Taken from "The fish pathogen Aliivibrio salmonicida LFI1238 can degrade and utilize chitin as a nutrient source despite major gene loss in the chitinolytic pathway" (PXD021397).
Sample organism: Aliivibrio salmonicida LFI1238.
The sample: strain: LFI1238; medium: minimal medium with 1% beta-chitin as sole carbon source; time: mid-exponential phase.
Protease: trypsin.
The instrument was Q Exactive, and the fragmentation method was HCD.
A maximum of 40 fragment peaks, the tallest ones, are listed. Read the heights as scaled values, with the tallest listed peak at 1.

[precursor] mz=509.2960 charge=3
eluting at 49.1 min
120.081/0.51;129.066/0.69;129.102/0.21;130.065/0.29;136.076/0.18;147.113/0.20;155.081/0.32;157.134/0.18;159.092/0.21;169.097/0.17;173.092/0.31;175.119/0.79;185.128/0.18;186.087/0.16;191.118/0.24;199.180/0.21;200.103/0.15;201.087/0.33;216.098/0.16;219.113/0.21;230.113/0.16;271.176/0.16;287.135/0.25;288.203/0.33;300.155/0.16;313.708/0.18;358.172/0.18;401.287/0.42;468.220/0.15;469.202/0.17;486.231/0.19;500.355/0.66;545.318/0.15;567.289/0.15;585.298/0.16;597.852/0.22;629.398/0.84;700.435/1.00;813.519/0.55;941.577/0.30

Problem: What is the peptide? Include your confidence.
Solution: GAATNAVQIAEVLIR (confidence 99%)

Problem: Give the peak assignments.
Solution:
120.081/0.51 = ?;129.066/0.69 = b2;129.102/0.21 = ?;130.065/0.29 = ?;136.076/0.18 = ?;147.113/0.20 = ?;155.081/0.32 = int AT-18;157.134/0.18 = int IA-28;159.092/0.21 = ?;169.097/0.17 = ?;173.092/0.31 = int AT;175.119/0.79 = y1;185.128/0.18 = int IA;186.087/0.16 = int NA;191.118/0.24 = ?;199.180/0.21 = ?;200.103/0.15 = b3;201.087/0.33 = int AE;216.098/0.16 = int TN;219.113/0.21 = ?;230.113/0.16 = ?;271.176/0.16 = y2-17;287.135/0.25 = int ATN;288.203/0.33 = y2;300.155/0.16 = int AEV;313.708/0.18 = ?;358.172/0.18 = int AATN;401.287/0.42 = y3;468.220/0.15 = b6-18;469.202/0.17 = b6-17;486.231/0.19 = b6;500.355/0.66 = y4;545.318/0.15 = ?;567.289/0.15 = b7-18;585.298/0.16 = b7;597.852/0.22 = ?;629.398/0.84 = y5;700.435/1.00 = y6;813.519/0.55 = y7;941.577/0.30 = y8